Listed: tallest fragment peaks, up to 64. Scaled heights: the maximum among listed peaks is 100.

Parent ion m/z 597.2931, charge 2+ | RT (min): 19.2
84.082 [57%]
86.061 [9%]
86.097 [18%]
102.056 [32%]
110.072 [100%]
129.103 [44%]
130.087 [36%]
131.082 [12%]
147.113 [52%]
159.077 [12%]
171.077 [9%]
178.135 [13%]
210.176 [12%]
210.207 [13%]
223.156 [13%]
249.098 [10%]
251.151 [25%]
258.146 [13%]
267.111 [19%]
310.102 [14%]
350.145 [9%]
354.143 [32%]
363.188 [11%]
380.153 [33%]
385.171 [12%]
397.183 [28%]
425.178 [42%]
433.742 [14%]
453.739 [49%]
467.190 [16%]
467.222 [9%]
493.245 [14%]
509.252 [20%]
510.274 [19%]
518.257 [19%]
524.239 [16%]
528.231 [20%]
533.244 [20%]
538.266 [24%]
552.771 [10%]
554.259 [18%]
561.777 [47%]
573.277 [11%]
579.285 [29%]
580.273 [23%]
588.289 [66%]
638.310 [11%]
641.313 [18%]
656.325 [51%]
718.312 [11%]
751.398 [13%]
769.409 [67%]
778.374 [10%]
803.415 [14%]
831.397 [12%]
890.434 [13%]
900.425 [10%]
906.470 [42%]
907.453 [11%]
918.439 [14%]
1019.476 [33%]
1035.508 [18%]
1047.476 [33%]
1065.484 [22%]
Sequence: none found
Measured neutral mass: 1192.572 Da

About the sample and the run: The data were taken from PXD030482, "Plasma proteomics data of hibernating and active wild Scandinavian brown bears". The sample material stems from Ursus arctos arctos. Experimental condition: material: blood plasma (EDTA); extract: 50K MWCO filter permeate. The protease used was trypsin. For these measurements the instrument was Q Exactive HF and fragmentation was done by HCD.